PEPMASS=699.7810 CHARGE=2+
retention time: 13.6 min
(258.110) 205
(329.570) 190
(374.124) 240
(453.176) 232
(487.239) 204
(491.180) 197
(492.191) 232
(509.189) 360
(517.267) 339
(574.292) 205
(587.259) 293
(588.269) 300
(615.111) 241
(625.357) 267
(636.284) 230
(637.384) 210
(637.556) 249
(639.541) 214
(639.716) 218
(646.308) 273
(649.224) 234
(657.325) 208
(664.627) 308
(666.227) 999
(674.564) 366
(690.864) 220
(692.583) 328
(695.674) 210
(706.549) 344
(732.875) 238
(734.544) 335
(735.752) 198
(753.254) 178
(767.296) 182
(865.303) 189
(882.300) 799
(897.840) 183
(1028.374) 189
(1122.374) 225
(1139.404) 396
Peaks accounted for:
  517.267 y4
  646.308 y5
  374.124 b3
  666.227 b5
  753.254 b6
  882.300 b7
  1139.404 b9
  1122.374 b9-NH3
  509.189 internal-YESE
Possible identities:
1. EEDYESEEQLQ, probability 99%
PTMs: none; Formula: C57H83N13O28; Monoisotopic mass: 1397.5470 Da; Error: +0.3 ppm; Explained intensity: 34%; Bond coverage: 5 of 10; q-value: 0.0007

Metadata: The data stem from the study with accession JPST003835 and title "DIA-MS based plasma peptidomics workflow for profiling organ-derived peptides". The specimen is from Mus musculus. Sample conditions: material: liver; extract: endogenous peptide extract. A protease was not used on the sample before the peptides were measured. Acquisition was done on timsTOF HT.